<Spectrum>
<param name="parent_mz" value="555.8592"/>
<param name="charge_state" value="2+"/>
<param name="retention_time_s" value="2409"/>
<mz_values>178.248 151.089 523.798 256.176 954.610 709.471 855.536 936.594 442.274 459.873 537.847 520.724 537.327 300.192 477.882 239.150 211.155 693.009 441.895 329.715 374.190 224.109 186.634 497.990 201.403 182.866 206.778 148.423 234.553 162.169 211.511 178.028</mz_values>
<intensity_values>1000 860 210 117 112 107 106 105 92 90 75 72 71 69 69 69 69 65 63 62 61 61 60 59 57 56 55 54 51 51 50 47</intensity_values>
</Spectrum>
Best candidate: RVIQIVINR, very likely
PTMs: none | Share of listed intensity explained: 15% | Cleavages seen: 4 of 8 | Organism: Homo sapiens | Neutral mass: 1109.704 Da | Order not fixed by the main ion series: I3-V6, I7-N8
Fragment ions:
* 855.54 = y7
* 954.61 = y8
* 256.18 = b2
* 709.47 = b6
* 936.59 = b8
* 239.15 = b2-NH3

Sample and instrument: This one is from Homo sapiens. Sample conditions: material: CD34-enriched hematopoietic progenitor cells from mobilized blood; clinical group: benign (no hematological malignancy); extract: HLA class I peptides (W6/32 immunoaffinity); method: nano-LC-MS/MS, Orbitrap Fusion Lumos, CID, positive. Take into account that no protease digestion was applied to these peptides. The technique used to fragment the peptides was CID.